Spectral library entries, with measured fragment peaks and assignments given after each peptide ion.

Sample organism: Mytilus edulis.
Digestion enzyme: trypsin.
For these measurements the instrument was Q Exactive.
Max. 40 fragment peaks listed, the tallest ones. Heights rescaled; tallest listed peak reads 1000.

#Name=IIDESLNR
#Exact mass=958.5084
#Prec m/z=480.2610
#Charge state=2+
      m/e      Int.     label
-----------------------------
   69.070        30
   70.065       157
   72.081       135
   74.060        43
   84.045        69 immonium E-H2O
   84.081        96
   86.097      1000 immonium L/I
  102.055        43 immonium E
  110.071        32
  118.086        39
  120.081        86
  129.102       121
  130.086        64
  136.075       340
  141.102        46
  147.112       124
  169.097        28
  173.128       208 internal SL-CO
  175.085        31
  175.118       109        y1
  185.164        41
  199.180       253        a2
  201.123        48 internal SL
  215.139        34
  227.175        35        b2
  272.171        29
  299.140        48
  306.160        29
  310.174        66
  337.187        35
  473.241        29
  489.277        71        y4
  560.266        62
  618.318       105        y5
  719.389        31
  733.345       373        y6
  747.398        41
  758.413        88
  790.423        46
  846.429        87        y7
How sure: 0.99

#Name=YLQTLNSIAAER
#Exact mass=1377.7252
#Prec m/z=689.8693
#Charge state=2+
      m/e      Int.     label
-----------------------------
  101.071       358 immonium Q
  110.071        83
  120.081       167
  129.102       334
  130.086        82
  136.075      1000 immonium Y
  147.113       115
  159.091        81
  175.118       298        y1
  185.092       122
  212.103       164 internal QT-H2O
  213.087        88
  217.082        86
  230.113       149 internal QT
  234.144        72
  242.148       106 internal LQ
  249.159       693        a2
  277.153       199        b2
  304.161        76        y2
  325.186        95
  346.122        92
  375.197       138        y3
  405.211        83        b3
  419.203        68
  430.227        72
  446.235       338        y4
  488.250        69    b4-H2O
  533.783        92
  542.790       273 y10-H2O(2+)
  559.318       180        y5
  646.351       319        y6
  743.363       113    y7-NH3
  760.393       728        y7
  873.476       570        y8
  956.520        74    y9-H2O
  974.523       995        y9
 1084.570       135   y10-H2O
 1085.560       256   y10-NH3
 1102.582       551       y10
 1142.577       161
How sure: 0.99

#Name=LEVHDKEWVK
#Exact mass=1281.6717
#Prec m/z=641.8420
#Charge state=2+
      m/e      Int.     label
-----------------------------
  101.071        94
  102.055       297 immonium E
  110.071       579 immonium H
  120.080       241
  129.102      1000    y1-H2O
  130.065       132
  130.086       436    y1-NH3
  134.044       143
  136.075       378
  147.112       839        y1
  158.092        86
  159.091       278 immonium W
  175.119       225
  177.102        80
  213.085        86
  215.138       444        a2
  237.133       148 internal VH
  243.133       642        b2
  244.164       363
  246.180       157        y2
  253.092       120 internal HD
  300.117       111
  384.193       139
  432.257       115        y3
  471.245       495    y7(2+)
  505.257       109
  519.251        88    b8(2+)
  520.774       412    y8(2+)
  561.302        85        y4
  576.295        87 y9-H2O(2+)
  585.306        96    y9(2+)
  658.324        86
  689.396       140        y5
  795.381       133
  804.420       271        y6
  805.419       275 y6 isotope
  833.412       145    b7-H2O
  941.477       403        y7
 1037.492        87        b8
 1040.538       263        y8
How sure: 0.99

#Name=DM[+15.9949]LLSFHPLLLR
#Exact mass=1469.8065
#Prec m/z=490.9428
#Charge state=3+
      m/e      Int.     label
-----------------------------
  110.071       547 immonium H
  120.073        31
  120.081       441 immonium F
  123.080        93
  129.102        98
  136.075       303
  169.085        78
  171.076       109
  175.120       172        y1
  181.059        38
  182.029        36
  182.044       497
  183.148       107 internal PL-CO
  199.071       102  b2-CH4SO
  199.180       118 internal LL-CO
  201.124        29 internal LS
  207.112        34
  211.143        83 internal PL
  227.174        86 internal LL
  246.042        49
  263.069       254        b2
  271.176        30    y2-NH3
  283.142       135
  285.133        76 internal FH
  288.202        31        y2
  294.181        32
  296.196        32
  306.214       145    y5(2+)
  324.226        83 internal PLL
  354.154        39 internal SFH-H2O
  372.166        80 internal SFH
  374.742       140    y6(2+)
  401.286       137        y3
  514.368       133        y4
  548.336        31    y9(2+)
  611.320        32
  611.422      1000        y5
  748.483       167        y6
  895.553        35        y7
  982.589       165        y8
How sure: 0.99